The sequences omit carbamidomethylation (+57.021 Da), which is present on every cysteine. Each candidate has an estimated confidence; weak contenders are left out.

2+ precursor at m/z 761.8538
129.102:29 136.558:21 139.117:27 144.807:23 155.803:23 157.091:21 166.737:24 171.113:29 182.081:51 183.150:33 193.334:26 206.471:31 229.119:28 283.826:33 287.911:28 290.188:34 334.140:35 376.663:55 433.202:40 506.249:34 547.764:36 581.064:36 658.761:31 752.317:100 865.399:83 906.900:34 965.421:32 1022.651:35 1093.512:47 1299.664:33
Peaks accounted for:
b6: 752.317
b7: 865.399
b6^2+: 376.663
y1: 182.081
b9: 1093.512
b7^2+: 433.202
b4: 506.249
Ranked matches:
1. HRPDMDILDTFY - high
Share of listed intensity explained: 38%
Bond coverage: 5 of 11
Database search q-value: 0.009
Protein: Carboxylesterase type B domain-containing protein (cest-9.1, Q93254)
Protein positions: 433-444
Taxon: Caenorhabditis elegans
Precursor neutral mass: 1521.693 Da

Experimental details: organism=Caenorhabditis elegans. Sample conditions: strain: syp-4::ha(ie29); gfp::cosa-1(meIs8); genotype: HA-tagged SYP-4, GFP-tagged COSA-1; material: meiotic nuclei from germline; time: young adult (48 hours after L1); medium: peptone-enriched nematode growth medium with E. coli OP50; treatment: bait: anti-HA antibody (SYP-4::HA); extract: anti-HA immunoprecipitation, in-gel digestion. Enzymatic digestion was performed using chymotrypsin.